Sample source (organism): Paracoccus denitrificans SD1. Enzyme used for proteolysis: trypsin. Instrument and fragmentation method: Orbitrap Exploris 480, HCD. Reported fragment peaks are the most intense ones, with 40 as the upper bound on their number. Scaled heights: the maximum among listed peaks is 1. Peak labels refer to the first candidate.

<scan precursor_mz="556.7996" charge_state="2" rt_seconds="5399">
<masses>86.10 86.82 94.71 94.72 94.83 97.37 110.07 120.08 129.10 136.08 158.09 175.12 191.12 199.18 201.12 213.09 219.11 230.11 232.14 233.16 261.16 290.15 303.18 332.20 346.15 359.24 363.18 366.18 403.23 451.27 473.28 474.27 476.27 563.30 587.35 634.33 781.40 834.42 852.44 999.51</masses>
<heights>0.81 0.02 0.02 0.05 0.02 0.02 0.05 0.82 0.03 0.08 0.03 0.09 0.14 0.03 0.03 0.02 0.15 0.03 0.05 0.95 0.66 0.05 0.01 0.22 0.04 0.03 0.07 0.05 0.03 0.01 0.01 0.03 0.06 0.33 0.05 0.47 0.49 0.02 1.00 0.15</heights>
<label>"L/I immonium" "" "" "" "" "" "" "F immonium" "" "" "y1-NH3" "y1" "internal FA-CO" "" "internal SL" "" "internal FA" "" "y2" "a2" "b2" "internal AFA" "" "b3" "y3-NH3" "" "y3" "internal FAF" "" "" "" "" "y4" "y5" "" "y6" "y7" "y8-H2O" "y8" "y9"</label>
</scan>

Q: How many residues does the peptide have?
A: Residues: 10.

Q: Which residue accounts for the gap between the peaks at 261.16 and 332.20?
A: Between the peaks lies a gap of 71.04, matching alanine (A), for which the residue mass is 71.04.

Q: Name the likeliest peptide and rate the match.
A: LFAFASLMGR (confidence 99%)